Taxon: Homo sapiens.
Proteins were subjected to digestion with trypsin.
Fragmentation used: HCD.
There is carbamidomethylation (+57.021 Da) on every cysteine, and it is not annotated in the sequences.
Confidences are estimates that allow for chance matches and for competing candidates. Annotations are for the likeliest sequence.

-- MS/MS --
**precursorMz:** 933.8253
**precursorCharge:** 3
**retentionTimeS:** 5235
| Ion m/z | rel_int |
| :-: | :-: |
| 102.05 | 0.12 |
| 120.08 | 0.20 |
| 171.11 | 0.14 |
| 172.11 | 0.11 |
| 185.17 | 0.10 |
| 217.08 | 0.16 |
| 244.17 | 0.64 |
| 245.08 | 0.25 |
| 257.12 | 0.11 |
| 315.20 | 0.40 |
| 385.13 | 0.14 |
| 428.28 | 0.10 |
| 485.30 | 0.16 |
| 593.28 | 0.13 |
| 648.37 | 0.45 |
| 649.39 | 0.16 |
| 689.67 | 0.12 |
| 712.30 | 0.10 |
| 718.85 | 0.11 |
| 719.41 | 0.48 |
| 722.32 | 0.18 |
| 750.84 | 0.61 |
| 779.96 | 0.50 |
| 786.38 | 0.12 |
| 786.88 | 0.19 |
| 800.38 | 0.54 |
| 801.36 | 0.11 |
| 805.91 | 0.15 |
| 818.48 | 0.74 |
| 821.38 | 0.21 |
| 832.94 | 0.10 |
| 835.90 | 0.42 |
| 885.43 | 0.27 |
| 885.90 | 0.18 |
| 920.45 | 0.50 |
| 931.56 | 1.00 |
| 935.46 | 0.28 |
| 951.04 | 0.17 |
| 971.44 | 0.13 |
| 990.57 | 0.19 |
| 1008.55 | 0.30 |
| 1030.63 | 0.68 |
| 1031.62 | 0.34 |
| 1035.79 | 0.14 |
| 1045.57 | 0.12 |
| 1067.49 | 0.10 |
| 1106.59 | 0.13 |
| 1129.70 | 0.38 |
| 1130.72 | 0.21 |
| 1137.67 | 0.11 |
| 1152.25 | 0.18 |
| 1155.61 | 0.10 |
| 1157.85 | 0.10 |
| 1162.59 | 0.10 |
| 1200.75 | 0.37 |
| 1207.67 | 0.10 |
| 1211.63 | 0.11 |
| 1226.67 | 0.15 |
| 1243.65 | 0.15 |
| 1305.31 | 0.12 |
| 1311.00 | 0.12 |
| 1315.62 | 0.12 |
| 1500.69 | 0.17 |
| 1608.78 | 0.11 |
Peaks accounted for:
931.56 → y9
818.48 → y8
1030.63 → y10
244.17 → y2
750.84 → b14(2+)
800.38 → b15(2+)
719.41 → y7
648.37 → y6
835.90 → b16(2+)
315.20 → y3
1129.70 → y11
1200.75 → y12
885.43 → b17(2+)
245.08 → b2
120.08 → imm F
722.32 → b13(2+)
1500.69 → b14
485.30 → y5
217.08 → a2
385.13 → b4-H2O
171.11 → internal VA
1315.62 → b12
102.05 → imm E
428.28 → y4
Best match: DESAFM(ox)VHPLTAQGVAVVIVAYGIAPK
Confidence in the match: near certain
PTMs: oxidation on M6 | Calculated monoisotopic mass: 2798.4677 Da | Precursor mass error: -4.9 ppm | Intensity explained: 57% | Cleavages seen: 15 of 26 | Protein: Kynurenine formamidase (AFMID, Q63HM1) | Taxon: Homo sapiens | Neutral mass: 2798.454 Da | Residues the ladder does not order: D1-E2, S3-A12, P26-K27